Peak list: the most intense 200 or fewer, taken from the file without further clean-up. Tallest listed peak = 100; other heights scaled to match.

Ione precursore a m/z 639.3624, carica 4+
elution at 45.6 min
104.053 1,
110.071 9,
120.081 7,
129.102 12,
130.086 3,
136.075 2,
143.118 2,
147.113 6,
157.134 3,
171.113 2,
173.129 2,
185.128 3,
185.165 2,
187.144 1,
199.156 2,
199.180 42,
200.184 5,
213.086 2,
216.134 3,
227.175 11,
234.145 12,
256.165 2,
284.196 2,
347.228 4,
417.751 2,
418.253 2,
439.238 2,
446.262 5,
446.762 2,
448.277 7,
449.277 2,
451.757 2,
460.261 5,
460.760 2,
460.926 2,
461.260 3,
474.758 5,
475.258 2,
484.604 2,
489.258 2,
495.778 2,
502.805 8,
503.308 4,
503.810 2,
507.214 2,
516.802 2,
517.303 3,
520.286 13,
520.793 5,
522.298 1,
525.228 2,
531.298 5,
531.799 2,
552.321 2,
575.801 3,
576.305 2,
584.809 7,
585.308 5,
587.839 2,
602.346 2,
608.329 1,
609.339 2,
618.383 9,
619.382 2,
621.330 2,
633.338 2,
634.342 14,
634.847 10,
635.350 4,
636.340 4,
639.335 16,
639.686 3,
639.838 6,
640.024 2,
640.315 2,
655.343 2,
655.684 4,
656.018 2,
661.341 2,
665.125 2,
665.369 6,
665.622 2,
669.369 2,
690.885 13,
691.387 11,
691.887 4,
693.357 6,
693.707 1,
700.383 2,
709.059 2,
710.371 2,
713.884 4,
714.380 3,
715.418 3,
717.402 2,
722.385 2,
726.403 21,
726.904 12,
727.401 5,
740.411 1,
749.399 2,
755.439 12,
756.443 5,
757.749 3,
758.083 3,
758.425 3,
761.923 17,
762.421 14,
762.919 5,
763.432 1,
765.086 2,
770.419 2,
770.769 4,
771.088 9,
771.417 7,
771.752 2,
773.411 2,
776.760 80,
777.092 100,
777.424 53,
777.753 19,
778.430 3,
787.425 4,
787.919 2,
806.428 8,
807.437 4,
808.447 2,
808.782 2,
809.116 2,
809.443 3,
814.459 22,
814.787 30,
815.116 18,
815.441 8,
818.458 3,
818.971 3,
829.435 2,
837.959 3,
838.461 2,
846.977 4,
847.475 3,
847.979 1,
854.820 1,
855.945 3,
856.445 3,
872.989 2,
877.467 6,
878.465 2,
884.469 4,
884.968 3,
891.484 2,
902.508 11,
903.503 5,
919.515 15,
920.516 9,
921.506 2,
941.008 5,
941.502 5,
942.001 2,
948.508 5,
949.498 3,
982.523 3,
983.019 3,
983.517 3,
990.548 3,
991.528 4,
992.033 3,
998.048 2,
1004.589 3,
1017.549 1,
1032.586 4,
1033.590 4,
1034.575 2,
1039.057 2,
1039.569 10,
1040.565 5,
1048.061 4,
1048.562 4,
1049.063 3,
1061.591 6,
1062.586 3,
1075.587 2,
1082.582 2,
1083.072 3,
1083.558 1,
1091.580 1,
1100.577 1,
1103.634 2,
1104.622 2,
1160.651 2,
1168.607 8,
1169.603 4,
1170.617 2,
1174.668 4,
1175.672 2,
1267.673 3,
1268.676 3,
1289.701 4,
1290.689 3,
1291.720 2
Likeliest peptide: LLGFRQFGLAALVEHFHGITLSK (99%)
PTMs: none
Formula: C121H188N32O29
Precursor mass error: -0.6 ppm
Cleavages seen: 20 of 22
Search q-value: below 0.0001
From protein: 3'-5' exonuclease (Amuc_0573, B2UPD3)
Location: 105-127
Organism: Akkermansia muciniphila
Identified fragments:
110.071  H immonium
120.081  F immonium
129.102  y1-18
130.086  y1-17
143.118  int. LG-28
147.113  y1
157.134  int. LA-28
171.113  int. LG
185.128  int. LA
199.180  a2
200.184  a2+i
216.134  y2-18
227.175  b2
234.145  y2
256.165  int. LAA
284.196  b3
347.228  y3
448.277  y4
449.277  y4+i
451.757  y8^2
460.261  b8^2
460.760  b8^2+i
460.926  y12^3
461.260  y12^3+i
484.604  y13^3
489.258  int. GFRQ
516.802  b9^2
520.286  y9^2
520.793  y9^2+i
552.321  b10^2
575.801  y10-18^2
576.305  y10-18^2+i
584.809  y10^2
585.308  y10^2+i
587.839  b11^2
618.383  y6
619.382  y6+i
634.342  y11^2
634.847  y11^2+i
635.350  y11^2+2i
665.369  b18^3
690.885  y12^2
691.387  y12^2+i
691.887  y12^2+2i
715.418  b6
717.402  y13-18^2
726.403  y13^2
726.904  y13^2+i
727.401  y13^2+2i
755.439  y7
756.443  y7+i
757.749  y20^3
758.083  y20^3+i
761.923  y14^2
762.421  y14^2+i
762.919  y14^2+2i
776.760  y21^3
777.092  y21^3+i
777.424  y21^3+2i
777.753  y21^3+3i
814.459  y22^3
814.787  y22^3+i
815.116  y22^3+2i
818.458  y15^2
846.977  y16^2
847.475  y16^2+i
847.979  y16^2+2i
902.508  y8
903.503  y8+i
919.515  b8
920.516  b8+i
1032.586  b9
1033.590  b9+i
1039.569  y9
1040.565  y9+i
1103.634  b10
1168.607  y10
1169.603  y10+i
1170.617  y10+2i
1174.668  b11
1175.672  b11+i
1267.673  y11
1268.676  y11+i

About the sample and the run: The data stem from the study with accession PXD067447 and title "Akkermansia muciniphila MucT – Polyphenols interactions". Sample source (organism): Akkermansia muciniphila ATCC BAA-835. Proteolysis: trypsin. Data were collected with HCD fragmentation on Orbitrap Exploris 480.